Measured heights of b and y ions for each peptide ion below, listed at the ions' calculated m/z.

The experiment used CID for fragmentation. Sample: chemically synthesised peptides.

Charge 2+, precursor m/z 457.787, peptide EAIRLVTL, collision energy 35
132.102 4 y1
201.087 4 b2
233.150 100 y2
314.171 1 b3
332.218 8 y3
341.716 2 b6^2
392.240 14 b7^2
393.266 5 y7^2
445.302 2 y4
470.272 2 b4
583.356 2 b5
601.403 6 y5
682.425 32 b6
714.487 4 y6
783.472 13 b7

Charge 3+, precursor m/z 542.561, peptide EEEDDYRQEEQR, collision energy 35
175.119 8 y1
259.092 2 b2
281.135 5 y4^2
303.178 15 y2
345.164 25 y5^2
388.135 3 b3
423.215 2 y6^2
432.220 42 y3
469.180 41 b7^2
503.162 2 b4
504.746 48 y7^2
533.210 75 b8^2
561.263 100 y4
562.260 28 y8^2
597.731 30 b9^2
619.773 1 y9^2
662.252 24 b10^2
684.295 3 y10^2
689.321 48 y5
726.281 29 b11^2
748.816 3 y11^2
937.353 28 b7
1065.412 6 b8

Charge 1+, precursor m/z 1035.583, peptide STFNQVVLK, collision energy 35
336.155 4 b3
359.265 33 y3
450.198 21 b4
458.334 56 y4
578.257 57 b5
586.392 23 y5
677.325 100 b6
700.435 40 y6
776.394 98 b7
847.504 46 y7
889.478 70 b8
948.551 4 y8

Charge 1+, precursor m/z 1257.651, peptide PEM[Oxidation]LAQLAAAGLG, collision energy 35
374.138 2 b3
487.222 1 b4
558.259 3 b5
686.318 6 b6
700.399 2 y8
771.436 2 y9
799.402 12 b7
870.439 17 b8
884.520 1 y10
941.476 27 b9
1012.513 63 b10
1069.535 35 b11
1182.619 100 b12

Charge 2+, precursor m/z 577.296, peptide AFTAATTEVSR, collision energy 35
175.119 6 y1
219.113 16 b2
262.151 24 y2
320.160 23 b3
346.682 2 y6^2
361.219 25 y3
391.198 63 b4
417.719 4 y8^2
462.235 42 b5
468.243 50 y9^2
490.262 38 y4
541.777 5 y10^2
563.282 29 b6
591.310 46 y5
664.330 14 b7
692.357 100 y6
763.394 96 y7
793.373 14 b8
834.432 38 y8
892.441 23 b9
935.479 58 y9
979.473 14 b10

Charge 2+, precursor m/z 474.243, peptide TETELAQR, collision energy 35
175.119 4 y1
231.098 48 b2
303.178 10 y2
332.145 7 b3
359.198 6 y6^2
374.215 23 y3
423.719 1 y7^2
461.188 6 b4
487.299 16 y4
574.272 9 b5
616.341 15 y5
645.309 5 b6
717.389 100 y6
773.368 4 b7

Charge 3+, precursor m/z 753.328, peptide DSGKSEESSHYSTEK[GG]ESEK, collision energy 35
302.632 1 b6^2
363.187 9 y3
388.183 3 b4
410.670 1 b8^2
475.215 6 b5
492.230 7 y4
522.715 33 b10^2
604.257 18 b6
607.780 8 y9^2
647.763 5 b12^2
676.310 21 y10^2
698.287 13 b13^2
719.826 8 y11^2
733.300 6 b7
734.368 38 y5
762.808 2 b14^2
763.342 11 y12^2
820.332 4 b8
827.863 10 y13^2
863.411 11 y6
883.877 7 b15^2
892.384 5 y14^2
907.364 12 b9
935.901 100 y15^2
948.398 7 b16^2
964.458 14 y7
991.914 5 b17^2
999.948 9 y16^2
1028.459 6 y17^2
1044.423 7 b10
1051.490 42 y8
1056.435 9 b18^2
1214.554 26 y9
1525.677 2 y12

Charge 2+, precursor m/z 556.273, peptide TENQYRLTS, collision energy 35
207.098 7 y2
231.098 15 b2
320.182 3 y3
345.140 3 b3
384.206 2 y6^2
441.227 13 y7^2
453.227 7 b7^2
473.199 11 b4
476.283 18 y4
503.751 100 b8^2
505.749 3 y8^2
636.262 6 b5
639.346 23 y5
767.405 7 y6
792.363 12 b6
881.448 37 y7
905.448 17 b7
1006.495 2 b8

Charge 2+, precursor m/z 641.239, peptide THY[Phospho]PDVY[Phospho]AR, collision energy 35
239.114 24 b2
246.156 2 y2
482.144 63 b3
489.186 10 y3
518.664 3 b7^2
522.185 3 y7^2
554.183 1 b8^2
579.196 1 b4
588.254 27 y4
590.715 21 y8^2
694.223 14 b5
703.281 12 y5
793.292 6 b6
800.334 100 y6
1036.321 2 b7
1043.364 36 y7
1107.358 2 b8

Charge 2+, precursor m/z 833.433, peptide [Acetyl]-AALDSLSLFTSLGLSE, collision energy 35
235.092 12 y2
298.176 21 b3
348.177 9 y3
405.198 30 y4
413.203 9 b4
500.235 24 b5
518.282 27 y5
605.314 55 y6
613.319 37 b6
700.351 40 b7
706.362 80 y7
813.435 23 b8
853.430 83 y8
960.504 61 b9
966.514 34 y9
1053.546 79 y10
1061.551 77 b10
1148.583 16 b11
1166.630 4 y11
1253.662 5 y12
1261.667 21 b12
1318.689 41 b13
1368.689 4 y13
1431.773 100 b14
1518.805 40 b15

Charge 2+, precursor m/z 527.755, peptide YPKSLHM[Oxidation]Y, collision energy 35
238.629 2 b4^2
261.123 9 b2
295.171 2 b5^2
329.117 33 y2
333.649 2 y5^2
363.700 15 b6^2
389.218 26 b3
397.697 76 y6^2
437.218 83 b7^2
446.223 100 y7^2
466.175 33 y3
476.250 28 b4
579.260 43 y4
589.334 9 b5
666.292 33 y5
726.393 63 b6
794.387 33 y6
873.429 4 b7
891.439 11 y7

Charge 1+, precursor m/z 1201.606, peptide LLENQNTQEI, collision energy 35
356.218 2 b3
389.203 4 y3
470.261 3 b4
490.251 2 y4
598.320 13 b5
604.294 8 y5
712.362 16 b6
732.352 6 y6
813.410 24 b7
846.395 20 y7
941.469 40 b8
975.438 13 y8
1070.511 100 b9
1088.522 3 y9

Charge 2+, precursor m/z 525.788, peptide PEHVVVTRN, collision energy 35
227.103 4 b2
289.162 2 y2
344.211 1 y6^2
364.162 13 b3
390.210 8 y3
412.741 100 y7^2
459.761 56 b8^2
463.230 25 b4
477.262 12 y8^2
489.278 24 y4
562.298 12 b5
588.346 56 y5
661.367 9 b6
687.415 34 y6
762.414 3 b7
824.474 16 y7
918.516 2 b8